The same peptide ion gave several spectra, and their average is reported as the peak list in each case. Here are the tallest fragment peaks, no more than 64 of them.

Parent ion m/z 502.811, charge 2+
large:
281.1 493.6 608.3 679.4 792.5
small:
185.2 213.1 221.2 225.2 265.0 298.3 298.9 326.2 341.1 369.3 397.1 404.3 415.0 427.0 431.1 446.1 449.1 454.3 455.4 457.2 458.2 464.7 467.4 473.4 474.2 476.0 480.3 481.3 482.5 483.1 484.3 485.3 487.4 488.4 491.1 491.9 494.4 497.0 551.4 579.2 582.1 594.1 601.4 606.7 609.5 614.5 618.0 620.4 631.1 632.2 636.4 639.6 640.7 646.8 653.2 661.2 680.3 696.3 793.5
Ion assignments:
404.3 y(4)
608.3 y(6) +GF
679.4 y(7) +A
792.5 y(8) +I
213.1 b(2) +IV
326.2 b(3) +I
454.3 b(5) +AG
601.4 b(6) +F
185.2 a(2)
298.3 a(3)
369.3 a(4)
397.1 b(4) or y(8)^2+
493.6 precursor-H2O^2+
680.3 y(7) isotope
793.5 y(8) isotope
Peptide call: IVIAGFSIGK (0.99)
Molecular formula: C48H81N11O12 | Bonds covered: 5 of 9

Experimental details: Sample origin: Schizosaccharomyces pombe. Method used for fragmentation: CID. Expect fragment mass errors of up to 0.5 m/z.